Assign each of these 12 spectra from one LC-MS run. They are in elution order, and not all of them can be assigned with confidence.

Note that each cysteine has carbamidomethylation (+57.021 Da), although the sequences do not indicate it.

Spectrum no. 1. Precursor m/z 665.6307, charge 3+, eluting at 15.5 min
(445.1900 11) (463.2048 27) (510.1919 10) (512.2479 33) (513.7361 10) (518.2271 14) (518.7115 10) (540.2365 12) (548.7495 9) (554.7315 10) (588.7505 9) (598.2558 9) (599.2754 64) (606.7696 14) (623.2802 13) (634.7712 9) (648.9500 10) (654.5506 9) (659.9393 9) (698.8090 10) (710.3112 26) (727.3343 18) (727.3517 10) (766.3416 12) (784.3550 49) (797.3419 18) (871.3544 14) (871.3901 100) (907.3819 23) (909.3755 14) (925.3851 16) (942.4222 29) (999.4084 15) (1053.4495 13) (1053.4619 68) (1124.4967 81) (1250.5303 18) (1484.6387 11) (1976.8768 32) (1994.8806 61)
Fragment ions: 463.2048 = b9^2 | 510.1919 = b5 | 512.2479 = y4 | 518.2271 = b10-H2O^2 | 518.7115 = b10-NH3^2 | 599.2754 = y5 | 623.2802 = b6 | 634.7712 = b13^2 | 698.8090 = b14^2 | 710.3112 = b7 | 727.3343 = y6 | 766.3416 = y7-H2O | 784.3550 = y7 | 797.3419 = b8 | 871.3901 = y8 | 907.3819 = b9-H2O | 925.3851 = b9 | 942.4222 = y9 | 1053.4619 = b10 | 1124.4967 = b11 | 1250.5303 = b13-H2O | 1994.8806 = parent
Possible sequences: {"GEDAHLSSQQASGQSYSSR": "99%"}
Matched intensity: 76%
Cleavages seen: 11 of 18

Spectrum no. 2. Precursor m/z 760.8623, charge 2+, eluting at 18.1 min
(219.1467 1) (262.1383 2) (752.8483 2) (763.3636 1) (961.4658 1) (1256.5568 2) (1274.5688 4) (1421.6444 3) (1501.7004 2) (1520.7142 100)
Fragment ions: 219.1467 = a2 | 262.1383 = y2 | 1256.5568 = y11-H2O | 1274.5688 = y11 | 1421.6444 = y12 | 1520.7142 = parent
Possible sequences: {"VFQGERPMAQDN(+0.98)K": "65%", "VFQ(+0.98)GERPMAQDNK": "5%"}

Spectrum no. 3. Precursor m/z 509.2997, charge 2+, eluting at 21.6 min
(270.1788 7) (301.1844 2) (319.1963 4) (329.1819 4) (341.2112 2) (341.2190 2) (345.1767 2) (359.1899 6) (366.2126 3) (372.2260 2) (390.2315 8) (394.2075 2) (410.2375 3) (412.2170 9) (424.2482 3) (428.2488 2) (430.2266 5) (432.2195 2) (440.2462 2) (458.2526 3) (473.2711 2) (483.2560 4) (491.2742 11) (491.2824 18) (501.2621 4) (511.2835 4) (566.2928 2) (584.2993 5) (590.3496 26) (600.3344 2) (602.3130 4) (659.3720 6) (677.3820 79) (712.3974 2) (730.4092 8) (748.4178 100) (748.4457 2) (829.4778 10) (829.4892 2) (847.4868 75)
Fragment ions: 270.1788 = b3 | 301.1844 = y3-H2O | 319.1963 = y3 | 341.2190 = b4 | 345.1767 = internal TAAT | 359.1899 = internal ASVT | 372.2260 = y4-H2O | 390.2315 = y4 | 410.2375 = b5-H2O | 424.2482 = y9^2 | 428.2488 = b5 | 473.2711 = y5-H2O | 491.2824 = y5 | 590.3496 = y6 | 659.3720 = y7-H2O | 677.3820 = y7 | 730.4092 = y8-H2O | 748.4178 = y8 | 829.4778 = y9-H2O | 847.4868 = y9
Possible sequences: {"AVVASVTAATK": "99%"}
Matched intensity: 83%
Cleavages seen: 7 of 10

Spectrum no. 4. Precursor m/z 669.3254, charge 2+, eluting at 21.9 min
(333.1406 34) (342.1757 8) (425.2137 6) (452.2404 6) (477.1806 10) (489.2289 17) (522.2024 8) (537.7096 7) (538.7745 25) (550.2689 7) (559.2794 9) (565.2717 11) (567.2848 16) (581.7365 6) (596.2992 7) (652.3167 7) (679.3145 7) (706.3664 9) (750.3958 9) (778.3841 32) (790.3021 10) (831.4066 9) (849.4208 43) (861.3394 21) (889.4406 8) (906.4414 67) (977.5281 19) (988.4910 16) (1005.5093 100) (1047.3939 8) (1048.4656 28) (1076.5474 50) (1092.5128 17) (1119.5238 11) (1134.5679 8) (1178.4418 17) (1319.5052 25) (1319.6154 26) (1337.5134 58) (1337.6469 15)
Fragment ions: 333.1406 = y4 | 342.1757 = internal NVAG | 425.2137 = b9^2 | 489.2289 = y6 | 538.7745 = b12^2 | 565.2717 = b6 | 567.2848 = b13^2 | 679.3145 = b7 | 778.3841 = b8 | 831.4066 = b9-H2O | 849.4208 = b9 | 906.4414 = b10 | 988.4910 = b11-NH3 | 1005.5093 = b11 | 1076.5474 = b12 | 1337.6469 = parent
Possible sequences: {"EAGVHANVAGVAGGE": "99%"}
Matched intensity: 57%
Cleavages seen: 8 of 14

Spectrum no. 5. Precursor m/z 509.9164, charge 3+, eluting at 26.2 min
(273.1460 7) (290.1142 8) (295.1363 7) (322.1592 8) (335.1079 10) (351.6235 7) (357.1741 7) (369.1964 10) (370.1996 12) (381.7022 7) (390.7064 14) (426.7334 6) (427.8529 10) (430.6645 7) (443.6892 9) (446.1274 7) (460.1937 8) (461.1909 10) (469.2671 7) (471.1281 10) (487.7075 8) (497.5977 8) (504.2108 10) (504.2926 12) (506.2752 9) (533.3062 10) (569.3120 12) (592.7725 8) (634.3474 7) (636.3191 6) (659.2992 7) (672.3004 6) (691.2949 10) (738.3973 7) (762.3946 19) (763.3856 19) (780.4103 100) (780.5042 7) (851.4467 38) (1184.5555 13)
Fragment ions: 369.1964 = y3 | 381.7022 = y7-H2O^2 | 390.7064 = y7^2 | 569.3120 = y5 | 592.7725 = y11^2 | 762.3946 = y7-H2O | 763.3856 = y7-NH3 | 780.4103 = y7 | 851.4467 = y8 | 1184.5555 = y11
Possible sequences: {"LVMSDMAPNTVGHR": "90%"}
Matched intensity: 50%
Cleavages seen: 5 of 13

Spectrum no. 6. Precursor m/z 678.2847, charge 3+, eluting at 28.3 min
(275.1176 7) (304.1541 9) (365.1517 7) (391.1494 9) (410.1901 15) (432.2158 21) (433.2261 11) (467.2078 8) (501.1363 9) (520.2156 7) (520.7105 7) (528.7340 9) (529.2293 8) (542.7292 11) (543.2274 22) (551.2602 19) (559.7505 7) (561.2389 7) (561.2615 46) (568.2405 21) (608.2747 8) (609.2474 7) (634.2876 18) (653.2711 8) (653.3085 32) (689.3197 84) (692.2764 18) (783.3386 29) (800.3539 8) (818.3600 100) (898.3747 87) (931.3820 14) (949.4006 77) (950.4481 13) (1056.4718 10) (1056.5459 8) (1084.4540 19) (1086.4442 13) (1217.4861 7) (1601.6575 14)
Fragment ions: 432.2158 = y3 | 542.7292 = b10^2 | 551.2602 = b6 | 561.2389 = y14^3 | 561.2615 = y4 | 568.2405 = y8^2 | 634.2876 = b7-H2O | 689.3197 = y5 | 783.3386 = b8 | 800.3539 = y6-H2O | 818.3600 = y6 | 898.3747 = b9 | 931.3820 = y7-H2O | 949.4006 = y7 | 1084.4540 = b10 | 1601.6575 = b14
Possible sequences: {"VHDGAATMDWMEQEQER": "99%"}
Matched intensity: 69%
Cleavages seen: 9 of 16

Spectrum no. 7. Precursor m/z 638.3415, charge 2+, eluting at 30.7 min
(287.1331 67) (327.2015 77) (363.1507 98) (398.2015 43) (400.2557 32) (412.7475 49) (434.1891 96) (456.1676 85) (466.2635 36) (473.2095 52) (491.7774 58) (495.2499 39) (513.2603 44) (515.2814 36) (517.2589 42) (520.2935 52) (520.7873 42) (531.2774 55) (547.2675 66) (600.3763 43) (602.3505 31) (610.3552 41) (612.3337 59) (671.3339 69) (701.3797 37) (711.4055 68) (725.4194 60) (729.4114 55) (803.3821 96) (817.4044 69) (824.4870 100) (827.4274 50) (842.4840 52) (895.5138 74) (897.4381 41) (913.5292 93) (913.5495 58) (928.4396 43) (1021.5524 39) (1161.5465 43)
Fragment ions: 287.1331 = internal ASGA | 363.1507 = y4 | 434.1891 = y5 | 547.2675 = y6 | 610.3552 = b7-H2O | 711.4055 = b8-H2O | 729.4114 = b8 | 824.4870 = b9-H2O | 842.4840 = b9 | 895.5138 = b10-H2O | 913.5292 = b10
Possible sequences: {"LVVSGATTIASGAE": "60%"}

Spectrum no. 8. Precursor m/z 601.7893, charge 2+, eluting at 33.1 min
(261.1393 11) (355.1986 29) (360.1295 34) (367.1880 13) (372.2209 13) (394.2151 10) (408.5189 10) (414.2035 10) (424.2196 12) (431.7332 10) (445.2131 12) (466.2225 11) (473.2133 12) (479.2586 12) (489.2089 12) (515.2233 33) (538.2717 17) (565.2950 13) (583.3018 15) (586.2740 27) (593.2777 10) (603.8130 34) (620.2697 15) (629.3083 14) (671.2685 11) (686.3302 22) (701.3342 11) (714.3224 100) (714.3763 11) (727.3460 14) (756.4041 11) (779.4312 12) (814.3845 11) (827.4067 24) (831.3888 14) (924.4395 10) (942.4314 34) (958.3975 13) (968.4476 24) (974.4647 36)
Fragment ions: 261.1393 = y2 | 355.1986 = internal PTGV | 360.1295 = internal CAQ | 466.2225 = b5-H2O | 473.2133 = internal CAQI | 515.2233 = internal PTGVC | 565.2950 = b6-H2O | 583.3018 = b6 | 593.2777 = parent-NH3^2 | 620.2697 = y5 | 701.3342 = y6-H2O | 814.3845 = b8 | 924.4395 = b9-H2O | 942.4314 = b9 | 974.4647 = y9
Possible sequences: {"DLPTGVCAQIE": "65%"}

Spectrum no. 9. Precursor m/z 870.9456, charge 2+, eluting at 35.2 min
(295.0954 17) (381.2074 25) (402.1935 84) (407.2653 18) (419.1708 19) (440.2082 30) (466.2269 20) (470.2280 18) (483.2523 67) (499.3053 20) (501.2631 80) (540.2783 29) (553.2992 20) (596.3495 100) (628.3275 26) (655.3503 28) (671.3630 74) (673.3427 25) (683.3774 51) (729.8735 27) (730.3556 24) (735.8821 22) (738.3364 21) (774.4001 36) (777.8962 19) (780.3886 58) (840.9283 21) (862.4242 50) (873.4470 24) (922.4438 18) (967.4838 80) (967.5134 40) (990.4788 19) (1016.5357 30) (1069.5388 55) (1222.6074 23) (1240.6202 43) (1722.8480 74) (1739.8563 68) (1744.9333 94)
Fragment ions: 381.2074 = y3 | 402.1935 = b4 | 483.2523 = b5-H2O | 501.2631 = b5 | 655.3503 = b7-H2O | 673.3427 = b7 | 774.4001 = b8 | 862.4242 = parent-NH3^2 | 967.4838 = y8 | 1222.6074 = y11-H2O | 1240.6202 = y11
Possible sequences: {"TATQVTATPFDVQAYK": "80%"}

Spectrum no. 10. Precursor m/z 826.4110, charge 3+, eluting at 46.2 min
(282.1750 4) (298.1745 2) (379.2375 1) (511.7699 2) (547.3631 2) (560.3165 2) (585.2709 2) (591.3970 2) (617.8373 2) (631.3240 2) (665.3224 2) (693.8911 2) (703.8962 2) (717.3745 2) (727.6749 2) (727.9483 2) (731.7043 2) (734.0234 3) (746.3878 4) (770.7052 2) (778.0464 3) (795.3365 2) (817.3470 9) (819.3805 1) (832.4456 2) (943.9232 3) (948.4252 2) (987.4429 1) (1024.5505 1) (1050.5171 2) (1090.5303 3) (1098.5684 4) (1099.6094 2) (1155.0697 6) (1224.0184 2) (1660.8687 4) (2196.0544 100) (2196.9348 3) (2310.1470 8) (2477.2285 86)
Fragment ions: 298.1745 = internal PTV | 379.2375 = b4 | 591.3970 = b6 | 717.3745 = b13^2 | 795.3365 = y14^2 | 817.3470 = y7 | 943.9232 = y17^2 | 987.4429 = y9 | 1155.0697 = y21^2 | 1660.8687 = b16 | 2196.0544 = y20 | 2477.2285 = parent
Possible sequences: {"APIPVLPTVHYNMGGIPTNYHGE": "90%"}
Matched intensity: 77%
Cleavages seen: 8 of 22

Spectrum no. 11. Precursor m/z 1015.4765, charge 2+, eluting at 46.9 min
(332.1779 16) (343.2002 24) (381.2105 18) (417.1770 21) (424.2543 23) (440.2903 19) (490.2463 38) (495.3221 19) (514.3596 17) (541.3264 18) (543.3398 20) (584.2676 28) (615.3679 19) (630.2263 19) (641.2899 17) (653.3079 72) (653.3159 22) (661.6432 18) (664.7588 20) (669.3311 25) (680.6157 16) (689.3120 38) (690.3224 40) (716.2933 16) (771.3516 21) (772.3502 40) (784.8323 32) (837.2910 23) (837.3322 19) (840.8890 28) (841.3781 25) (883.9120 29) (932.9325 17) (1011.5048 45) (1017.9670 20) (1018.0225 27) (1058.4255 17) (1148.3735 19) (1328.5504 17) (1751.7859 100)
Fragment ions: 332.1779 = y3 | 490.2463 = y5 | 541.3264 = b6 | 653.3159 = y6 | 1751.7859 = b18-H2O
Possible sequences: {"VSAIGLGCM(+15.99)GMGQVYGTALE": "30%", "VSAIGLGCMGM(+15.99)GQVYGTALE": "30%"}

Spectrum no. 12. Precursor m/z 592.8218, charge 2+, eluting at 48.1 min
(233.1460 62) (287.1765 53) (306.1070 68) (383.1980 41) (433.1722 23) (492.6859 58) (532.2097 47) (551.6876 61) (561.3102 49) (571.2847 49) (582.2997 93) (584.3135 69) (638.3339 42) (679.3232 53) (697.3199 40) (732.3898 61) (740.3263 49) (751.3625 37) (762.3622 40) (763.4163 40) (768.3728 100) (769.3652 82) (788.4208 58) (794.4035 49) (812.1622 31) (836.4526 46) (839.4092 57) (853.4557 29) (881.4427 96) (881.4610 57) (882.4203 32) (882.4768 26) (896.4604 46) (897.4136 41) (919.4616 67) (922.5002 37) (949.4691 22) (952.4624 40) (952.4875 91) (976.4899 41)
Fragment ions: 233.1460 = y2 | 582.2997 = b5 | 584.3135 = parent-NH3^2 | 679.3232 = b6-H2O | 697.3199 = b6 | 768.3728 = b7 | 853.4557 = a8 | 881.4610 = b8 | 922.5002 = y9-H2O | 952.4875 = b9
Possible sequences: {"LMHISDALATL": "98%"}
Matched intensity: 30%
Cleavages seen: 5 of 10

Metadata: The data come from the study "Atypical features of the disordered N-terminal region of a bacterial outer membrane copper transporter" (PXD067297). This one is from Caulobacter vibrioides NA1000. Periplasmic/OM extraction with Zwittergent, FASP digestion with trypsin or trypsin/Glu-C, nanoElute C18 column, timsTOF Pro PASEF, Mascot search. Sample conditions: strain: NA1000; medium: PYE. Proteins were digested with trypsin. Acquisition instrument: timsTOF Pro.